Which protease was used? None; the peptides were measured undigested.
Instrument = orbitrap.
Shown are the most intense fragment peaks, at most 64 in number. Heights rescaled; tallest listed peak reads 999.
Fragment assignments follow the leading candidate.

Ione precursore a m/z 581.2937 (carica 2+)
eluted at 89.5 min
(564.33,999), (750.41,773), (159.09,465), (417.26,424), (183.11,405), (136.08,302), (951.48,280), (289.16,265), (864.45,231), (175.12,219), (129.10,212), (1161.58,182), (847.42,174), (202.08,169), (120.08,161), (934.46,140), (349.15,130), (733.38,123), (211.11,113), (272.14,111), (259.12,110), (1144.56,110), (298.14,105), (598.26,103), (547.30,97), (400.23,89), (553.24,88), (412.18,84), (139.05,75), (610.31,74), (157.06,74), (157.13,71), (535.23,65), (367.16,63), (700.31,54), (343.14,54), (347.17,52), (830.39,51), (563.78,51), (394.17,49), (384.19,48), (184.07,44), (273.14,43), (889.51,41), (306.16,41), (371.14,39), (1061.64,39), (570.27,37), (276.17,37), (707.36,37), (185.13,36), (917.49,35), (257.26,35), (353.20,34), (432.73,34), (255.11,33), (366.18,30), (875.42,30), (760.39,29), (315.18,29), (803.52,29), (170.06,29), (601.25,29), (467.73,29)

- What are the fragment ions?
  175.12 is y1, 289.16 is y2, 417.26 is y3, 564.33 is y4, 750.41 is y5, 864.45 is y6, 432.73 is y6^2, 951.48 is y7, 211.11 is b2, 298.14 is b3, 412.18 is b4, 598.26 is b5, 272.14 is y2-NH3, 400.23 is y3-NH3, 547.30 is y4-NH3, 733.38 is y5-NH3, 847.42 is y6-NH3, 934.46 is y7-NH3, 467.73 is y7-NH3^2, 394.17 is b4-H2O, 183.11 is a2, 384.19 is a4, 570.27 is a5, 1161.58 is precursor, 184.07 is int. SN-H2O, 202.08 is int. SN, 276.17 is int. FK, 535.23 is int. SNWF, 120.08 is Imm-F, 159.09 is Imm-W

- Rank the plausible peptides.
  (-17.03)-QVSNWFKNR
Estimated confidence: 99%
Close rivals: nothing close

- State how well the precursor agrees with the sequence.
  Theoretical m/z = 581.2936, thus error = +0.1 ppm.

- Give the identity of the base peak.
  That peak, m/z 564.33, is y4: the last 4 residues (FKNR), charge 1+.

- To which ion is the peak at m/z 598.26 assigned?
  The peak at m/z 598.26 is b5: the first 5 residues (QVSNW), charge 1+.